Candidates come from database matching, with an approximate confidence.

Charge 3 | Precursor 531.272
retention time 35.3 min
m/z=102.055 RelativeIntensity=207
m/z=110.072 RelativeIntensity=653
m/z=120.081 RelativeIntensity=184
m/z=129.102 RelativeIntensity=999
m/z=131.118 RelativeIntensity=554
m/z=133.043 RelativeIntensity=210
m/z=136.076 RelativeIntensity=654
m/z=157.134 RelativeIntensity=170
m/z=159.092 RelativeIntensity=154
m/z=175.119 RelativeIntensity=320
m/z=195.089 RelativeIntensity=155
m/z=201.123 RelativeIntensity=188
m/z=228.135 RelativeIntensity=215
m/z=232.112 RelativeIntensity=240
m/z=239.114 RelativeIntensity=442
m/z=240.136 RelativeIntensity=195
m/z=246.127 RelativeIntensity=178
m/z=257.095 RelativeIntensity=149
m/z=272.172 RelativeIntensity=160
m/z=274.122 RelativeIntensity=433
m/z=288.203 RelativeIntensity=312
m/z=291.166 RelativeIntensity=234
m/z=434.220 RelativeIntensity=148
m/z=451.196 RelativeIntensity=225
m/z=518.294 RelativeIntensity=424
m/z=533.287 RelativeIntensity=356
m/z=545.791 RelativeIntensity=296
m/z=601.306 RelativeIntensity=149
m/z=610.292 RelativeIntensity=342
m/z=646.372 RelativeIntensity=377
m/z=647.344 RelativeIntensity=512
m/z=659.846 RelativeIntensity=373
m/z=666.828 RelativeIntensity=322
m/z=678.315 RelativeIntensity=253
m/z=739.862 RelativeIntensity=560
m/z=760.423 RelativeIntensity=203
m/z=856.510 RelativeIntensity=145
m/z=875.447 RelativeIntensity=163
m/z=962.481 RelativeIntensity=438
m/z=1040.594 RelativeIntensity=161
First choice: LC[+57.0215]VEKSDLETELR - 0.99
Chemical formula: C66H114N18O25S; Matched intensity: 34%; Backbone bonds with an ion: 9 of 12; Organism: Homo sapiens; Observed mass: 1590.794 Da; Order taken from the database: V3-E4, L8-E9, T10-E11
Fragment annotation: {"102.055": "imm E", "133.043": "imm C(cam)", "175.119": "y_1+", "246.127": "a_2+", "274.122": "b_2+", "288.203": "y_2+", "518.294": "y_4+", "545.791": "y_9++", "601.306": "y_10-H2O++", "659.846": "y_11++", "739.862": "y_12++", "760.423": "y_6+", "875.447": "y_7+", "962.481": "y_8+"}
Likely co-fragmented peptide: HTWKPSPLIVMQR (3+), giving b_2+ 239.114, y_3+ 434.220, y_4+ 533.287, y_5+ 646.372, y_7+ 856.510, y_9+ 1040.594

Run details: The sample material stems from Homo sapiens. HEK293T cells transfected with V5-tagged FIH, PHD3 or empty vector, treated with DMOG or untreated; anti-V5 immunoprecipitation, tryptic digestion, LC-MS/MS on Q Exactive (HCD), MaxQuant label-free quantification. Experimental condition: strain: HEK293T; medium: DMEM with 10% fetal calf serum and 2 mM glutamine; method: Q Exactive, HCD, label-free. The digesting enzyme was trypsin. Fragment ions were generated by HCD.